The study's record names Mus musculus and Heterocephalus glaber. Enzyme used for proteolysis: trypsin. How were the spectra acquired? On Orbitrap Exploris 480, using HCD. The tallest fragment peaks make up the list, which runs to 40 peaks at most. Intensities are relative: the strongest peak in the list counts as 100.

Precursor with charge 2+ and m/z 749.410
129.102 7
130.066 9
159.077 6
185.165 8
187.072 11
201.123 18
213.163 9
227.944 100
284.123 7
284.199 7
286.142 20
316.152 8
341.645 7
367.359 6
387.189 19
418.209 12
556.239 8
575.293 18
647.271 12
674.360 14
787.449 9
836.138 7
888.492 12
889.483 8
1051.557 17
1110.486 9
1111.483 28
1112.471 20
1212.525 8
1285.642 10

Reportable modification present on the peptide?
No, there is none to report.

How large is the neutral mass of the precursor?
1496.805 Da [(m/z − 1.00728) × 2].

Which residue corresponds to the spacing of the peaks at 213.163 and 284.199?
Spacing 71.036 -> alanine (A), residue mass 71.037.

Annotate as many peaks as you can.
575.293 (y6), 1051.557 (y10), 674.360 (y7), 888.492 (y9), 1285.642 (y12), 787.449 (y8), 213.163 (b2), 185.165 (a2), 284.199 (b3)

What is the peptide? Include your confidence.
- LVAYYTLVGASGQR: 99%